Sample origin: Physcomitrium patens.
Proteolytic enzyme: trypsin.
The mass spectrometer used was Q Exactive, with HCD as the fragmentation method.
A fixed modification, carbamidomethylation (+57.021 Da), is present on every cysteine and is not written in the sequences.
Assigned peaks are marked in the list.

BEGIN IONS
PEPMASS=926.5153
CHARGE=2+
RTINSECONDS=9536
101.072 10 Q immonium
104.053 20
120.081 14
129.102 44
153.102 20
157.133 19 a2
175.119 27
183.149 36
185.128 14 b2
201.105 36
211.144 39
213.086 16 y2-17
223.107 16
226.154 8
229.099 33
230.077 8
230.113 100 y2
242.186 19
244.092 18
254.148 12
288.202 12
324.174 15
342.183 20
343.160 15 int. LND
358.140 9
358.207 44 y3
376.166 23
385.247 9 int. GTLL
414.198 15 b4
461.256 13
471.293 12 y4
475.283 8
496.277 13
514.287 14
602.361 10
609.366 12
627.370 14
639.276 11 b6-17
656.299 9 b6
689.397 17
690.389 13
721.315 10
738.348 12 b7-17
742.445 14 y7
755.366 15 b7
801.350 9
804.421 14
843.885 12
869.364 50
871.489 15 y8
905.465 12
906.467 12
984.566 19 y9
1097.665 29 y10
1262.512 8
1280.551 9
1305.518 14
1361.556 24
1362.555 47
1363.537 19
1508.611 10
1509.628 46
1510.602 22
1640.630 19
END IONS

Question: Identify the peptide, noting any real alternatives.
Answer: ALNDQNVLLEGTLLKPN, probability 0.99

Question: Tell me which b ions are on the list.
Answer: b2, b4, b6 and b7.